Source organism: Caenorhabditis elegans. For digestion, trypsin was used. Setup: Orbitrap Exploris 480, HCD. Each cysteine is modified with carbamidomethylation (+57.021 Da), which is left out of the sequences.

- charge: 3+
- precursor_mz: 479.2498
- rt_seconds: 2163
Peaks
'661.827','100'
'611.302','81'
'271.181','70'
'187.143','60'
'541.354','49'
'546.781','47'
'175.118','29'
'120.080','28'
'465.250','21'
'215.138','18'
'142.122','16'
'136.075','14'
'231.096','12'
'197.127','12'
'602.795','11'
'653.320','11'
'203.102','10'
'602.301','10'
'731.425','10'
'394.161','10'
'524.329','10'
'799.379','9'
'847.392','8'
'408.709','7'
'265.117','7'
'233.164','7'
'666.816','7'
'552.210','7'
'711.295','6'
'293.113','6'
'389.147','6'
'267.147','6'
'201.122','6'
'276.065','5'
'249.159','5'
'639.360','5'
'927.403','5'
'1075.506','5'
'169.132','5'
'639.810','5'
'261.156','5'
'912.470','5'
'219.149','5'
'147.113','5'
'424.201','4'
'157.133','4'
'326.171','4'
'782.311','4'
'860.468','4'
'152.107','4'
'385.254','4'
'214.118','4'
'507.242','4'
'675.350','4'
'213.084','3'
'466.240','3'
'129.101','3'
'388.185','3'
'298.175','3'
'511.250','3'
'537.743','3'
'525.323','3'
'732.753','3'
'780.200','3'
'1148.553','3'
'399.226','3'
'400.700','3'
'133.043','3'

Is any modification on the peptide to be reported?
No reportable modification.

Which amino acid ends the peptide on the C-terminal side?
Arginine, R.

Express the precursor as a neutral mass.
Using (m/z − 1.00728) × 3, the mass is 1434.728 Da.

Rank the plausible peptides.
ITEYLCDPLRR
Reliability: very high, 99%

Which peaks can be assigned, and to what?
| m/z | ion |
|---|---|
| 133.043 | C(cam) immonium |
| 136.075 | Y immonium |
| 175.118 | y1 |
| 187.143 | a2 |
| 197.127 | b2-H2O |
| 203.102 | internal-TE-CO |
| 213.084 | internal-DP |
| 215.138 | b2 |
| 231.096 | internal-TE |
| 265.117 | internal-EY-CO |
| 271.181 | y4++ |
| 276.065 | internal-CD |
| 293.113 | internal-EY |
| 326.171 | b3-H2O |
| 389.147 | internal-LCD |
| 394.161 | internal-TEY |
| 408.709 | y6++ |
| 465.250 | y7++ |
| 507.242 | b4 |
| 524.329 | y4-NH3 |
| 541.354 | y4 |
| 546.781 | y8++ |
| 552.210 | internal-YLCD |
| 602.301 | y9-H2O++ |
| 602.795 | y9-NH3++ |
| 611.302 | y9++ |
| 639.360 | y5-NH3 |
| 661.827 | y10++ |
| 799.379 | y6-NH3 |
| 912.470 | y7-NH3 |

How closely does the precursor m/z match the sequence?
Using the theoretical m/z of 479.2503, one obtains an error of -0.9 ppm.

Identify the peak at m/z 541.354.
You are looking at y4 at m/z 541.354, which corresponds to the last 4 residues (PLRR), charge 1+.

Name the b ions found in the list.
b2 and b4.